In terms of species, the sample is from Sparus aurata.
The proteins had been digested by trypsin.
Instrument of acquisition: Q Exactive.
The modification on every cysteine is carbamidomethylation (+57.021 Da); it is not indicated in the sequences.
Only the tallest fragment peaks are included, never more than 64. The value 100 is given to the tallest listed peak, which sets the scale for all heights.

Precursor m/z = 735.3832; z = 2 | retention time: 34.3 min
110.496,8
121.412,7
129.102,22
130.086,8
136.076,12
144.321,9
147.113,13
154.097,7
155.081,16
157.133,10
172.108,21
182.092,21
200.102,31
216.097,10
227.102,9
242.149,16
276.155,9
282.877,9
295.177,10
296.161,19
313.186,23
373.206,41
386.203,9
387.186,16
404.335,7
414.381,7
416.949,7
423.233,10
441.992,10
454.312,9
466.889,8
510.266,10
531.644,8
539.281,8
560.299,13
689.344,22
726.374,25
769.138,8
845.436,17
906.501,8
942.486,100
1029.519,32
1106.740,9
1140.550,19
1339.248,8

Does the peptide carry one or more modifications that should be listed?
No, none to report.

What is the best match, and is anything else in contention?
QAIQSPGVEGVQEK
Certainty: firm

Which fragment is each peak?
y1-H2O: 129.102
y1-NH3: 130.086
y1: 147.113
internal PG: 155.081
a2: 172.108
b2-H2O: 182.092
b2: 200.102
internal QS: 216.097
internal IQ: 242.149
y2: 276.155
b3-H2O: 295.177
b3-NH3: 296.161
b3: 313.186
y3-H2O: 386.203
y3-NH3: 387.186
b4-H2O: 423.233
b5-H2O: 510.266
internal PGVEGV: 539.281
y5: 560.299
y6: 689.344
parent-H2O²⁺: 726.374
y8: 845.436
y9: 942.486
y10: 1029.519
y11-NH3: 1140.550

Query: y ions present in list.
y1, y2, y5, y6, y8, y9 and y10.